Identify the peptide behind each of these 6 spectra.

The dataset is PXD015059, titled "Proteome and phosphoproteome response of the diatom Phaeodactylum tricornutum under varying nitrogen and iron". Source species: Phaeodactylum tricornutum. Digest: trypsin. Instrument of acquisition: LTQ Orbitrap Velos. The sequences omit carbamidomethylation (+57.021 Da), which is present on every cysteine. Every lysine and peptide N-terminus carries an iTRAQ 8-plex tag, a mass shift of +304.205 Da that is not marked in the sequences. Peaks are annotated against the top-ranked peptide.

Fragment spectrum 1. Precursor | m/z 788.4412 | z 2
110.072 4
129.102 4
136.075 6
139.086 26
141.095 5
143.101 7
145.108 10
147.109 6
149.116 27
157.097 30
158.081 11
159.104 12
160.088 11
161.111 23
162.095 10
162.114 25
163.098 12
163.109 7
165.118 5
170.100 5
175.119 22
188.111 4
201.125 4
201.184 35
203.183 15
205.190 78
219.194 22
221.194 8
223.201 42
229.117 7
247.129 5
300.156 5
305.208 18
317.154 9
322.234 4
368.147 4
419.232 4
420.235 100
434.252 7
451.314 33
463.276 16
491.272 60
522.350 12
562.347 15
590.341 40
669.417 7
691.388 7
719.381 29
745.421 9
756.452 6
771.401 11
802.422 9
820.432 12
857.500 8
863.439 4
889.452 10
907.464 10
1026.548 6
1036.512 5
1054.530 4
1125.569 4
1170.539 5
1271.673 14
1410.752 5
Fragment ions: [(451.314, "y1 +K"), (522.350, "y2 +A"), (669.417, "y3 +F"), (756.452, "y4 +S"), (857.500, "y5 +T"), (420.235, "b1 +D"), (491.272, "b2 +A"), (590.341, "b3 +V"), (719.381, "b4 +E"), (820.432, "b5 +T"), (907.464, "b6 +S"), (1054.530, "b7 +F"), (1125.569, "b8 +A"), (802.422, "b5-H2O"), (889.452, "b6-H2O"), (1036.512, "b7-H2O"), (463.276, "a2"), (562.347, "a3"), (691.388, "a4"), (300.156, "internal AVE"), (305.208, "whole tag")]
Interpretation: DAVETSFAK
How sure: 99%
Could also be: none found
Modifications: only the fixed ones | Monoisotopic mass: 1574.8765 Da | Intensity explained: 42%

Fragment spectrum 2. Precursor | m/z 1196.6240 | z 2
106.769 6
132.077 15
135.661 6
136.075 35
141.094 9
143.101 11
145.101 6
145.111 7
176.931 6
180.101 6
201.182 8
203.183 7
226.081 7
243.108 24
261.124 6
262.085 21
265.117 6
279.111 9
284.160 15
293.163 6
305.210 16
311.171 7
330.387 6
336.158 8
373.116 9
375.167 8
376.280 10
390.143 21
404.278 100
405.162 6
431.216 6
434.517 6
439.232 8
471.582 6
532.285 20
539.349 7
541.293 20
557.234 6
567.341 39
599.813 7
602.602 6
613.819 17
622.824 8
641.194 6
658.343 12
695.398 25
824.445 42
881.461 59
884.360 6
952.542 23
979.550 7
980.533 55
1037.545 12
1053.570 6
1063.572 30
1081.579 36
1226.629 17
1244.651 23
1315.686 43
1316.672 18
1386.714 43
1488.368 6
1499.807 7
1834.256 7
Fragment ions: [(404.278, "b1 +V"), (567.341, "b2 +Y"), (695.398, "b3 +Q"), (824.445, "b4 +E"), (881.461, "b5 +G"), (980.533, "b6 +V"), (1081.579, "b7 +T"), (1244.651, "b8 +Y"), (1315.686, "b9 +A"), (1386.714, "b10 +A"), (1499.807, "b11 +I"), (1063.572, "b7-H2O"), (1226.629, "b8-H2O"), (376.280, "a1"), (539.349, "a2"), (952.542, "a6"), (243.108, "internal NQ"), (261.124, "internal LM(+15.99)"), (262.085, "internal M(+15.99)N"), (265.117, "internal TY"), (375.167, "internal LM(+15.99)N"), (390.143, "internal M(+15.99)NQ"), (136.075, "imm Y"), (305.210, "whole tag")]
Interpretation: VYQEGVTYAAITSLM(+15.99)NQIA
How sure: 99%
Could also be: none found
Modifications: oxidation on M15 | Monoisotopic mass: 2391.2299 Da | Intensity explained: 66%

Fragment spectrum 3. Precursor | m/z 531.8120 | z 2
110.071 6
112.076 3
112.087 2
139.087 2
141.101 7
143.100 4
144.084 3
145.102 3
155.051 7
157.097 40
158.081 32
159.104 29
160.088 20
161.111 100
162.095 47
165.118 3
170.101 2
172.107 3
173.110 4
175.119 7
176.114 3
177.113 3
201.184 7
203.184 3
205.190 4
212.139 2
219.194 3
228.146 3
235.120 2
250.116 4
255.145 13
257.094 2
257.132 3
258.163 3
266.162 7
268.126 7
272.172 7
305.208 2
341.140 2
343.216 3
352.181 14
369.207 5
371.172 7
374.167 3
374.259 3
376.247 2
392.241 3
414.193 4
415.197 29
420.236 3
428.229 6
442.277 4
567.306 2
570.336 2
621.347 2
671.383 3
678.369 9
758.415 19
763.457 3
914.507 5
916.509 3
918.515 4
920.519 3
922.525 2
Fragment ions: [(175.119, "y1 +R"), (272.172, "y2 +P"), (442.277, "y4 +GI"), (570.336, "y5 +Q"), (671.383, "y6 +T"), (392.241, "b1 +S"), (621.347, "b3 +TQ"), (678.369, "b4 +G"), (255.145, "y2-NH3"), (112.087, "imm R-NH3")]
Interpretation: STQGIPR
How sure: 90%
Could also be: none found
Modifications: only the fixed ones | Monoisotopic mass: 1061.6136 Da | Intensity explained: 10%

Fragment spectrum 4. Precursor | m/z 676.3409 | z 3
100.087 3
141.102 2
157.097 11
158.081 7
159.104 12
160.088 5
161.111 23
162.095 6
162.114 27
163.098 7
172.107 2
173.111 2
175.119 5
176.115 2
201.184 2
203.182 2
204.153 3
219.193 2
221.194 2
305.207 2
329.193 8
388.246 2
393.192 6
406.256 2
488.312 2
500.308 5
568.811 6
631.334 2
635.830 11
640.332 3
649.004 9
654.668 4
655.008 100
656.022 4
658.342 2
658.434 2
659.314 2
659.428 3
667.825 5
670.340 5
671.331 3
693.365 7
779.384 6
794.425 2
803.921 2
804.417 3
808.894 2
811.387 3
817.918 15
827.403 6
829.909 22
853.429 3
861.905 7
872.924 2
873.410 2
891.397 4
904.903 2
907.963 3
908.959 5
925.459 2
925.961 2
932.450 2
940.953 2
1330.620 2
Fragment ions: [(175.119, "y1 +R"), (393.192, "y3 +AM(+15.99)"), (891.397, "y9"), (667.825, "y13²⁺"), (811.387, "y16²⁺ +TAD"), (406.256, "b1 +T"), (693.365, "b4 +TAD"), (794.425, "b5 +T"), (568.811, "b8²⁺ +VSR"), (817.918, "b14²⁺"), (853.429, "b15²⁺ +A"), (329.193, "y3-CH4SO"), (827.403, "y9-CH4SO"), (635.830, "y13-CH4SO²⁺"), (659.314, "y13-NH3²⁺"), (779.384, "y16-CH4SO²⁺"), (655.008, "parent-CH4SO³⁺"), (670.340, "parent-H2O³⁺")]
Interpretation: TTADTVSRPAAGSDAM(+15.99)R
How sure: 90%
Could also be: none found
Modifications: oxidation on M16 | Monoisotopic mass: 2026.0056 Da | Intensity explained: 47%

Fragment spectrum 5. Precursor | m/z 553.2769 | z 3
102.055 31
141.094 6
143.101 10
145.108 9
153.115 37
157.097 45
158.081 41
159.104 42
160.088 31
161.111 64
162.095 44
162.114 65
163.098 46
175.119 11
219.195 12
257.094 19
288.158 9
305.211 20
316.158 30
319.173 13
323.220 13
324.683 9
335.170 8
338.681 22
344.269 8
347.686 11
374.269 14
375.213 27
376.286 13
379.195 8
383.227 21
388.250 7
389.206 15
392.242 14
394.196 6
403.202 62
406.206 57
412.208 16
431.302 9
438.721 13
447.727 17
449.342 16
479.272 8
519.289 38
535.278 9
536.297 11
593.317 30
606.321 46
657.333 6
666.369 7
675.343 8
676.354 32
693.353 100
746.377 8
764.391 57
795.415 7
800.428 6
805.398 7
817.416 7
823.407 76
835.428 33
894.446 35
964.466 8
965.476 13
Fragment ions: [(175.119, "y1 +R"), (319.173, "y3 +SG"), (160.088, "y3²⁺"), (406.206, "y4 +S"), (519.289, "y5 +L"), (606.321, "y6 +S"), (693.353, "y7 +S"), (764.391, "y8 +A"), (835.428, "y9 +A"), (964.466, "y10 +E"), (392.242, "b1 +S"), (479.272, "b2 +S"), (536.297, "b3 +G"), (593.317, "b4 +G"), (823.407, "b6 +TE"), (894.446, "b7 +A"), (965.476, "b8 +A"), (675.343, "y7-H2O"), (746.377, "y8-H2O"), (817.416, "y9-H2O"), (676.354, "b5-H2O"), (805.398, "b6-H2O"), (795.415, "a6"), (102.055, "imm E"), (305.211, "whole tag")]
Interpretation: SSGGTEAASSLSSGR
How sure: 99%
Could also be: none found
Modifications: only the fixed ones | Monoisotopic mass: 1656.8222 Da | Intensity explained: 46%

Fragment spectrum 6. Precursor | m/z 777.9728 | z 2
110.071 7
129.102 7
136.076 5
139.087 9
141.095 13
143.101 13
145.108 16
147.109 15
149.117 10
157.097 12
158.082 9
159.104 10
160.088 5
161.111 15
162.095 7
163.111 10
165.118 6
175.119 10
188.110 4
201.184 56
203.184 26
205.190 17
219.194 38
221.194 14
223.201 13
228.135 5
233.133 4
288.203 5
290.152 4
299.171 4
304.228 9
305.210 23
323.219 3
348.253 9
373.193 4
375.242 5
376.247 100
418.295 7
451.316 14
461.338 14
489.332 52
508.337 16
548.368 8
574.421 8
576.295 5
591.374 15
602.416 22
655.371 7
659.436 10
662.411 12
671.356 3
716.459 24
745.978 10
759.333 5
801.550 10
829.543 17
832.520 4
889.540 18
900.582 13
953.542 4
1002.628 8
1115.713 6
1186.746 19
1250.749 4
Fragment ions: [(451.316, "y1 +K"), (508.337, "y2 +G"), (655.371, "y3 +M(+15.99)"), (953.542, "y7"), (376.247, "b1 +A"), (489.332, "b2 +L"), (602.416, "b3 +L"), (659.436, "b4 +G"), (716.459, "b5 +G"), (829.543, "b6 +L"), (900.582, "b7 +A"), (591.374, "y3-CH4SO"), (662.411, "y4-CH4SO"), (832.520, "y6-CH4SO"), (889.540, "y7-CH4SO"), (1002.628, "y8-CH4SO"), (348.253, "a1"), (461.338, "a2"), (574.421, "a3"), (801.550, "a6"), (745.978, "parent-CH4SO²⁺"), (228.135, "internal LGG"), (299.171, "internal GGLA"), (305.210, "whole tag")]
Interpretation: ALLGGLAM(+15.99)GK
How sure: 99%
Could also be: none found
Modifications: oxidation on M8 | Monoisotopic mass: 1553.9425 Da | Intensity explained: 49%